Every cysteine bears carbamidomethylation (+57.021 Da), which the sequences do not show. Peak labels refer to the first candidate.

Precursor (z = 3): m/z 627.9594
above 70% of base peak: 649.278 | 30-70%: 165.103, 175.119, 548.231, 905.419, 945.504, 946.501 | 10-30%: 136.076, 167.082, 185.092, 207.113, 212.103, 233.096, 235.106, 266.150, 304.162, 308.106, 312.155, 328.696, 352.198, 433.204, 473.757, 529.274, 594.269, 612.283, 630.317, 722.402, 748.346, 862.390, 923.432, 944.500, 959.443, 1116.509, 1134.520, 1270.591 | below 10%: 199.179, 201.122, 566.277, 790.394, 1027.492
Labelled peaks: y1 +R at 175.119; y2 +E at 304.162; y3 +E at 433.204; y4 +D at 548.231; y5 +T at 649.278; y6 +V at 748.346; y7 +N at 862.390; y8 +P at 959.443; y11 +PVD at 1270.591; b5 at 612.283; b8 +PVD at 923.432; b10 +PN at 1134.520; b5-H2O at 594.269; b7-H2O at 790.394; b8-H2O at 905.419; b10-H2O at 1116.509; a2 at 233.096; internal VT at 201.122; internal PN at 212.103; internal PVD at 312.155; internal TLH at 352.198
Candidates:
  EMTLHPVDPNVTDEER [0.99]
Elemental formula: C78H124N22O30S | Calculated monoisotopic mass: 1880.8574 Da | Precursor mass error: -0.6 ppm | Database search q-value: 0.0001 | Taxon: Myxococcus xanthus

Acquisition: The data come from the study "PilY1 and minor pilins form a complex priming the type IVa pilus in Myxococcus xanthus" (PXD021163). Sample from Myxococcus xanthus DK 1622. The study asks how PilY1 and four minor pilins contribute to type IVa pilus extension in Myxococcus xanthus. Label-free proteomics was used on whole-cell extracts of cells grown on CTT agar and on pull-downs of tagged PilY1.3 or PilW3 against tagged GFP controls, to find interaction partners within the pilus machine. Recorded for this sample: strain: DK1622 derivative. Enzyme: trypsin. Acquisition instrument: Q Exactive.